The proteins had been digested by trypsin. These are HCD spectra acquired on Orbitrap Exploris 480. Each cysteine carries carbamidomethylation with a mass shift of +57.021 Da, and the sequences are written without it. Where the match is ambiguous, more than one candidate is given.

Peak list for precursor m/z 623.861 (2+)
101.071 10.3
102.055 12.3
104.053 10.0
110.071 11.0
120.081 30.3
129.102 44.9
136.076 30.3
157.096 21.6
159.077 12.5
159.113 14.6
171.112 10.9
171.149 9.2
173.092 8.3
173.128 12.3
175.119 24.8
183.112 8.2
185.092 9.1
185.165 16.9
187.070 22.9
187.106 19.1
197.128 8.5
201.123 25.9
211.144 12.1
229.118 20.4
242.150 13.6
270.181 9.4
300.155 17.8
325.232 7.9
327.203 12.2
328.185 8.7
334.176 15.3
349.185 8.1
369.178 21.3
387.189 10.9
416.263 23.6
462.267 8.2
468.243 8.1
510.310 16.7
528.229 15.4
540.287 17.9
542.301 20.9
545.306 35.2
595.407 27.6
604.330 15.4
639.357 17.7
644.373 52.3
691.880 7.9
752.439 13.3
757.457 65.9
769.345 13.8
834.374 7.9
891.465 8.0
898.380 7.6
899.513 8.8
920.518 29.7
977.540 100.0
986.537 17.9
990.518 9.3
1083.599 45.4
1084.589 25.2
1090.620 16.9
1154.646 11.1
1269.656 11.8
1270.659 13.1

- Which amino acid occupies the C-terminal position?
  R, arginine.

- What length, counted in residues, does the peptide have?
  12 amino acid residues.

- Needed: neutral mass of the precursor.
  From (m/z − 1.00728) × 2 we get 1245.707 Da.

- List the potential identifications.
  {"GVIGYLVEGLAR": "near certain, 99%"}

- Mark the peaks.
  175.12 [y1 +R]; 416.26 [y4 +GLA]; 545.31 [y5 +E]; 644.37 [y6 +V]; 757.46 [y7 +L]; 920.52 [y8 +Y]; 977.54 [y9 +G]; 1090.62 [y10 +I]; 157.10 [b2 +GV]; 270.18 [b3 +I]; 327.20 [b4 +G]; 129.10 [a2]; 242.15 [int(GLA)]; 334.18 [int(IGY)]; 102.06 [immonium E]; 136.08 [immonium Y]
Likely also present: ADLSVIDAPSFLVHEVR [z=3] - 187.07 [b2]; 300.16 [b3]; 387.19 [b4]; 540.29 [y4]; 639.36 [y5]; 752.44 [y6]; 899.51 [y7]; 986.54 [y8]; 1083.60 [y9]; 1269.66 [y11]